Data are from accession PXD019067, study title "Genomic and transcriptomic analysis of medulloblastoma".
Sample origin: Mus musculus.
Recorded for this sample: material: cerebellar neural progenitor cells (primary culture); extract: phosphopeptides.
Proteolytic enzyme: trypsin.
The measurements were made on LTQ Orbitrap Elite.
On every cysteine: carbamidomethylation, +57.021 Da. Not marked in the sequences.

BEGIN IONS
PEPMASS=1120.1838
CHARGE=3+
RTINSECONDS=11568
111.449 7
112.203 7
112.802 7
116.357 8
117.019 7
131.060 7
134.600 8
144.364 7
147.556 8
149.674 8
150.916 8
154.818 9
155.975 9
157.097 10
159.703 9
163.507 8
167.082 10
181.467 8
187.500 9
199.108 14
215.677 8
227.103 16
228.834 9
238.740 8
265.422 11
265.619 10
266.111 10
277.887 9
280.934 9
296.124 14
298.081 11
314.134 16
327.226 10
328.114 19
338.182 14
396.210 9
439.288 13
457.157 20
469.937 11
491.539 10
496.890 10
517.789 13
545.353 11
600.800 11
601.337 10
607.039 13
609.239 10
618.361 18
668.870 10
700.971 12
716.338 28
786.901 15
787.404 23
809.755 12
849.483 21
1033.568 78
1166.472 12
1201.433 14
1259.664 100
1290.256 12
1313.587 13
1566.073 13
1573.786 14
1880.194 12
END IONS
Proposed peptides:
  IPS[Phospho]PLQPETEGTPDDEPSEPEPSPSTLIYR (tentative, 60%)
  none of these (tentative, 40%)
Neutral mass: 3357.530 Da
What each peak is: {"y2": 338.182, "y7": 849.483, "y9": 1033.568, "y11": 1259.664, "y14^2": 786.901, "b6": 716.338, "b6-98": 618.361, "int(TPD-18)": 296.124, "int(TPD)": 314.134, "int(PDD)": 328.114, "int(PDDE)": 457.157, "y14^2 iso1": 787.404}